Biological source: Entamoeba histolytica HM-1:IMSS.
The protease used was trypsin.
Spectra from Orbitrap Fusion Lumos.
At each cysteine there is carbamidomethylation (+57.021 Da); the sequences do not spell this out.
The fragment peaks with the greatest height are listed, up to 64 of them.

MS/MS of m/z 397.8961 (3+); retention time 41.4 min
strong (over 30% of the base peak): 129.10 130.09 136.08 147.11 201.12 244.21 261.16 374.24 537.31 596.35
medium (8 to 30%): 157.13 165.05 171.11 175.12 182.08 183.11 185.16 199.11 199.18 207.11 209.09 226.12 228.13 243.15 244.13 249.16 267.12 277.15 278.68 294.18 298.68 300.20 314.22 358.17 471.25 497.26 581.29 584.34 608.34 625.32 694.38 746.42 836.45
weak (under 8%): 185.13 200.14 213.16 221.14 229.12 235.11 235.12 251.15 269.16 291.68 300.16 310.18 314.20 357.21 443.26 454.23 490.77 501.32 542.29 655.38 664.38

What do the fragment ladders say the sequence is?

The precursor at m/z 397.8961 with charge 3+ has a neutral mass of 1190.666 Da.

From the C-terminus, the y series, with water plus one proton (19.018) as its origin:
y1 147.11: +128.09 = K
y2 261.16: +114.05 = N
y3 374.24: +113.08 = L/I
y4 537.31: +163.07 = Y
y5 608.34: +71.03 = A
y7 836.45: +228.11 = a gap, perhaps D + L/I, or E + V, or M + P
Taking the last y ion from MH+ leaves 355.22 = a gap of unknown composition

b series, read from the N-terminus, starting from a proton (1.007):
b2 228.13: +227.12 = a gap, perhaps A + R, or L/I + N, or Q + V
b4 471.25: +243.12 = a gap, perhaps D + K, or G + W, or R + S
b5 584.34: +113.09 = L/I
b6 655.38: +71.04 = A

Given the precursor mass, the b ion at 228.13 and the y ion at 836.45 break bonds that are 128.10 apart: K
Given the precursor mass, the b ion at 471.25 and the y ion at 836.45 break bonds that are 115.02 apart: D

Combined: {227.12}KDLAYLNK. These steps give only the mass of each gap. L stands for leucine or isoleucine, which have the same mass.

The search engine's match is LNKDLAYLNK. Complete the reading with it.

227.12 = LN (calculated 227.127)
Its calculated mass is 1190.666 Da, and the precursor gives 1190.666.

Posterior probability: 0.99
Interpreted peaks: {"y1-H2O": 129.10, "y1-NH3": 130.09, "imm(Y)": 136.08, "y1": 147.11, "a2": 200.14, "b2": 228.13, "y2-H2O": 243.15, "y2-NH3": 244.13, "y2": 261.16, "y4^2": 269.16, "internal-DLA": 300.16, "y3-NH3": 357.21, "internal-NKD": 358.17, "y3": 374.24, "a4": 443.26, "b4-NH3": 454.23, "b4": 471.25, "y4": 537.31, "b5": 584.34, "y5": 608.34, "b6": 655.38, "y7": 836.45}